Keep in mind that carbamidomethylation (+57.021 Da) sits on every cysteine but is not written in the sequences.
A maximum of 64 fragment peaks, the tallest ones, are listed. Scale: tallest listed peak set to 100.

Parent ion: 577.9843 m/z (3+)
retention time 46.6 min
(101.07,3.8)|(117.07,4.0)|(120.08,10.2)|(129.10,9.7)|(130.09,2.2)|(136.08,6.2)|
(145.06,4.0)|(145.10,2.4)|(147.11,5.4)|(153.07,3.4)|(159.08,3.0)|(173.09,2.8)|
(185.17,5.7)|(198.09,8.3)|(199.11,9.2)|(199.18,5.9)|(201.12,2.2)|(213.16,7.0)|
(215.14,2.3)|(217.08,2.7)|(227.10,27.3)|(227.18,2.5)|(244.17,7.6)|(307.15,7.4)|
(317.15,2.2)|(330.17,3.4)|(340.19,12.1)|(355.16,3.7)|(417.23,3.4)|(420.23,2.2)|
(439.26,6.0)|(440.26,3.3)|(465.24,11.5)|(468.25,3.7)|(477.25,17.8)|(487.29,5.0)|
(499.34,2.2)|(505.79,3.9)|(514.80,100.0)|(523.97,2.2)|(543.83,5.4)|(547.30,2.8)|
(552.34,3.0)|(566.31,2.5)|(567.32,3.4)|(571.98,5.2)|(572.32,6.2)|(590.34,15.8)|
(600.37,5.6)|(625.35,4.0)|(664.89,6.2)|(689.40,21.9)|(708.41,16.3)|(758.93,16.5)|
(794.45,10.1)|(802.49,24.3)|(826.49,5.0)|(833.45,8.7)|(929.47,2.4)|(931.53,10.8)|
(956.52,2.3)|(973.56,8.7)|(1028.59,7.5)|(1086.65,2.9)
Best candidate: GSATSELIFNNVRVPK (prob. 0.99)
Molecular formula: C76H126N22O24 | Theoretical neutral mass: 1730.9315 Da | Matched intensity: 29% | Bond coverage: 11 of 15 | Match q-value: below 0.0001 | Order taken from the database: G1-S2, N10-V12, R13-V14
Interpreted peaks:
(101.07,3.8) "none"|(117.07,4.0) "a2"|(120.08,10.2) "immonium F"|(129.10,9.7) "y1-H2O"|(130.09,2.2) "y1-NH3"|(136.08,6.2) "none"|
(145.06,4.0) "b2"|(145.10,2.4) "none"|(147.11,5.4) "y1"|(153.07,3.4) "none"|(159.08,3.0) "none"|(173.09,2.8) "none"|
(185.17,5.7) "none"|(198.09,8.3) "b3-H2O"|(199.11,9.2) "none"|(199.18,5.9) "none"|(201.12,2.2) "none"|(213.16,7.0) "none"|
(215.14,2.3) "none"|(217.08,2.7) "none"|(227.10,27.3) "none"|(227.18,2.5) "none"|(244.17,7.6) "y2"|(307.15,7.4) "none"|
(317.15,2.2) "b4"|(330.17,3.4) "int SEL"|(340.19,12.1) "none"|(355.16,3.7) "none"|(417.23,3.4) "none"|(420.23,2.2) "none"|
(439.26,6.0) "none"|(440.26,3.3) "none"|(465.24,11.5) "none"|(468.25,3.7) "none"|(477.25,17.8) "none"|(487.29,5.0) "y8++"|
(499.34,2.2) "y4"|(505.79,3.9) "none"|(514.80,100.0) "none"|(523.97,2.2) "none"|(543.83,5.4) "y9++"|(547.30,2.8) "none"|
(552.34,3.0) "none"|(566.31,2.5) "none"|(567.32,3.4) "none"|(571.98,5.2) "p-H2O+++"|(572.32,6.2) "p-H2O+++ isotope"|(590.34,15.8) "none"|
(600.37,5.6) "y10++"|(625.35,4.0) "none"|(664.89,6.2) "y11++"|(689.40,21.9) "none"|(708.41,16.3) "y12++"|(758.93,16.5) "y13++"|
(794.45,10.1) "y14++"|(802.49,24.3) "none"|(826.49,5.0) "y7"|(833.45,8.7) "none"|(929.47,2.4) "none"|(931.53,10.8) "none"|
(956.52,2.3) "none"|(973.56,8.7) "y8"|(1028.59,7.5) "none"|(1086.65,2.9) "y9"
Apparently also in the isolation window: GAPEIVLGLCK (2+, m/z 578.82): 307.15: y2 | 355.16: b4 | 420.23: y3 | 468.25: b5 | 477.25: y4 | 567.32: b6 | 590.34: y5 | 689.40: y6 | 802.49: y7 | 931.53: y8 | 1028.59: y9

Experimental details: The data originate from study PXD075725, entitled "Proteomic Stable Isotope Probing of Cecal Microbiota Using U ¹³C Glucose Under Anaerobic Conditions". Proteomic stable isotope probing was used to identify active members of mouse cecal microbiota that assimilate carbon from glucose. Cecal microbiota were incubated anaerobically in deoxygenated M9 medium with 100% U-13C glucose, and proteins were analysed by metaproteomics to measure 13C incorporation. Sample details: organism: mouse cecal microbiota; treatment: 100% U-13C glucose labelling; medium: deoxygenated M9 medium with 0.3 g/L sodium thioglycolate; setting: anaerobic incubation. The protein sample was treated with trypsin for digestion. Spectra from Orbitrap Fusion Lumos, fragmentation method HCD.